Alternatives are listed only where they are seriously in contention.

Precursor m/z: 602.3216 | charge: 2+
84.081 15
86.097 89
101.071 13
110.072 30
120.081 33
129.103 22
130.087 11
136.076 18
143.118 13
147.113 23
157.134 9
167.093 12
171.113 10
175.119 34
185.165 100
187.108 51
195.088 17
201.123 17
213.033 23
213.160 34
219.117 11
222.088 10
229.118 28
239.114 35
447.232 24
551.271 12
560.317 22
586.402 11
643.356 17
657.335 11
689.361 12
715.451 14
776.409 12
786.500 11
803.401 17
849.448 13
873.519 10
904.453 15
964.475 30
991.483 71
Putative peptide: LVSTNELSGGAR
Certainty: 99%
Mods: none
Molecular formula: C49H86N16O19
Theoretical neutral mass: 1202.6255 Da
Explained intensity: 51%
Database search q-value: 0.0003
From protein: Dynamin (dyn-1, P39055)
Species: Caenorhabditis elegans
Observed mass: 1202.629 Da
Order taken from the database: L1-V2, S8-A11
Fragment matches: 185.17 is a2; 86.10 is immonium L/I; 991.48 is y10; 187.11 is internal VS; 213.16 is b2; 175.12 is y1; 447.23 is y5; 560.32 is y6; 201.12 is internal LS; 803.40 is y8; 904.45 is y9; 689.36 is y7

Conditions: Species listed for the study: Caenorhabditis elegans and Homo sapiens. The digesting enzyme was trypsin. Mass spectrometer: Q Exactive HF. Fragmentation method: HCD.